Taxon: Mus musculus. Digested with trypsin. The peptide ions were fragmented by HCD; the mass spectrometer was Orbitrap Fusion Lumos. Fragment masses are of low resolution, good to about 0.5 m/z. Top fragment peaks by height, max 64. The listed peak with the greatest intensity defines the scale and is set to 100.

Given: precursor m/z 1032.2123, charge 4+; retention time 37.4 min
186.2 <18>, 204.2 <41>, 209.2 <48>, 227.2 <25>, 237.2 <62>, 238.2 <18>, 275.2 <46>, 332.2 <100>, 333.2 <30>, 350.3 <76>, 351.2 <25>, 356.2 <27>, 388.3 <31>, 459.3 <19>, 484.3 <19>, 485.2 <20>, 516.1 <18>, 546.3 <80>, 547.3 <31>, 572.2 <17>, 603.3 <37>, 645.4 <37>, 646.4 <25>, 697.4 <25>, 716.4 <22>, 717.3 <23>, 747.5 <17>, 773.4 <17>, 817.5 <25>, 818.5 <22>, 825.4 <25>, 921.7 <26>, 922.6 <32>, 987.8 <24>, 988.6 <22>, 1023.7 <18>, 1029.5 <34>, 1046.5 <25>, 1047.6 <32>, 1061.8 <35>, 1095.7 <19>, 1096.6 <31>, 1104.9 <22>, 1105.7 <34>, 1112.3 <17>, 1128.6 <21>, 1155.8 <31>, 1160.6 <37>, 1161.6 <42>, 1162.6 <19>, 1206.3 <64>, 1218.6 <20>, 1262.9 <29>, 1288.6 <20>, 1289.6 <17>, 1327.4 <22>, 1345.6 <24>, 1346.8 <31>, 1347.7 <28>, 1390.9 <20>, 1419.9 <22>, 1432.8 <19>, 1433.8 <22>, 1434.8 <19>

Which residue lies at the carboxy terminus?
Lysine, symbol K.

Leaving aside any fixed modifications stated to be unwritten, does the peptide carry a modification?
Nope.

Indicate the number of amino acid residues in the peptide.
Length: 39 residues.

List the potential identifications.
HVLPPDNSADIQSEVHCMFSPEEESGQCPDCVVSALGAK (98%)

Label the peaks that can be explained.
275.2: y3
388.3: y4
459.3: y5
546.3: y6
645.4: y7
1162.6: y12
1262.9: y24^2
237.2: b2
350.3: b3
773.4: b7
1046.5: b10
987.8: b18^2
1104.9: b20^2
1346.8: b24^2
1327.4: b38^3
332.2: b3-18
1029.5: b10-17
1095.7: b20-18^2
209.2: a2
351.2: b3 M+1
547.3: y6 M+1

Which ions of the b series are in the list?
b2, b3, b7, b10, b18, b20, b24 and b38.

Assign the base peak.
m/z 332.2, ion b3-18, the first 3 residues (HVL), charge 1+ after loss of water.

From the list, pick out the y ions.
y3, y4, y5, y6, y7, y12 and y24.